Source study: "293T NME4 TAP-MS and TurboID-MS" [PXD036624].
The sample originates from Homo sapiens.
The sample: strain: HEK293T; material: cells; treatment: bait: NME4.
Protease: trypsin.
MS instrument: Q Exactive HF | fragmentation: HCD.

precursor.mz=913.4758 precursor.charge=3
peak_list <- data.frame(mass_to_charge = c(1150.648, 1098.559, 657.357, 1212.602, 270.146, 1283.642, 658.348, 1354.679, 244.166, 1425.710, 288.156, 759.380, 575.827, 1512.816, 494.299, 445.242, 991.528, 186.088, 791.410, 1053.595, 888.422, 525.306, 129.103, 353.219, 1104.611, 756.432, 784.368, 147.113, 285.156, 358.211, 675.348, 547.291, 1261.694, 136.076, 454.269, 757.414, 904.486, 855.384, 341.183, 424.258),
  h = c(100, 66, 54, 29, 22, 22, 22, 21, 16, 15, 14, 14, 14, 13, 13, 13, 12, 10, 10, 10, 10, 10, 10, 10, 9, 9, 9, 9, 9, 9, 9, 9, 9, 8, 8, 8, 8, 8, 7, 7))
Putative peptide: ANSGLSMESIHVPDPVISIAM[Oxidation]KPSNK 0.90
Elemental formula: C117H196N32O39S2; Calculated mass: 2737.3779 Da; Matched intensity: 14%; Protein match: Elongation factor G, mitochondrial (GFM1, Q96RP9); Organism: Homo sapiens; Precursor neutral mass: 2737.406 Da; Residues the ladder does not order: A1-N2, S3-V12, P13-V16, A20-K22, P23-N25
Fragment ions: 147.113 [y1+], 445.242 [y4+], 791.410 [y7+], 904.486 [y8+], 991.528 [y9+], 1104.611 [y10+], 1512.816 [y14+], 186.088 [b2+], 129.103 [y1-H2O+]